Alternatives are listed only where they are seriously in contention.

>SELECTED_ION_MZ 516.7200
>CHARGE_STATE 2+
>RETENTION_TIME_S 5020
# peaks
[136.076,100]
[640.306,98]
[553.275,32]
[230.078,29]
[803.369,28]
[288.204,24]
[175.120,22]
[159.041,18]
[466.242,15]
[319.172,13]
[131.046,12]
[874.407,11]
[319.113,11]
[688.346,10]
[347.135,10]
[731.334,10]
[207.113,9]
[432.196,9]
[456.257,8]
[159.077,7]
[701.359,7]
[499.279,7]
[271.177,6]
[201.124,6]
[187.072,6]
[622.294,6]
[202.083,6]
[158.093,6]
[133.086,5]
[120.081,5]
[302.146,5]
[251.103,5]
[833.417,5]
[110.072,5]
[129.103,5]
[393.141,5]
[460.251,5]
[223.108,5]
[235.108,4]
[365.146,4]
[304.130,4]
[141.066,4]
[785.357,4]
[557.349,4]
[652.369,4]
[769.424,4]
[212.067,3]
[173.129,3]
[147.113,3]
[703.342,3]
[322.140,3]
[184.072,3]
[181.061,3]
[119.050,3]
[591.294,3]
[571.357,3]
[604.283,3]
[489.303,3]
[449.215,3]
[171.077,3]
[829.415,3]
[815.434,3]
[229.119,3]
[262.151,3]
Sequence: [Carbamyl]-DAYSSFGSR
Match probability: 0.90
Chemical formula: C43H61N13O17
Calculated mass: 1031.4308 Da
Precursor error: -5.2 ppm
Share of listed intensity explained: 69%
Bonds covered: 8 of 8
Neutral mass: 1031.425 Da
Order not fixed by the main ion series: none
Assigned peaks:
- 120.081: immonium F
- 131.046: a1
- 136.076: immonium Y
- 158.093: y1-NH3
- 159.041: b1
- 175.120: y1
- 202.083: a2
- 207.113: AY-CO internal
- 212.067: b2-H2O
- 223.108: YS-CO internal
- 230.078: b2
- 235.108: AY internal
- 251.103: YS internal
- 262.151: y2
- 302.146: y3-NH3
- 304.130: AYS-H2O internal
- 319.172: y3
- 322.140: AYS internal
- 365.146: a3
- 393.141: b3
- 449.215: y4-NH3
- 466.242: y4
- 553.275: y5
- 622.294: y6-H2O
- 640.306: y6
- 785.357: y7-H2O
- 803.369: y7
- 874.407: y8

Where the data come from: The sample is from Homo sapiens. Experimental condition: strain: HEK293T; material: cells; method: Q Exactive, data-dependent MS/MS. Proteolytic enzyme: trypsin. Note that fragmentation was by HCD.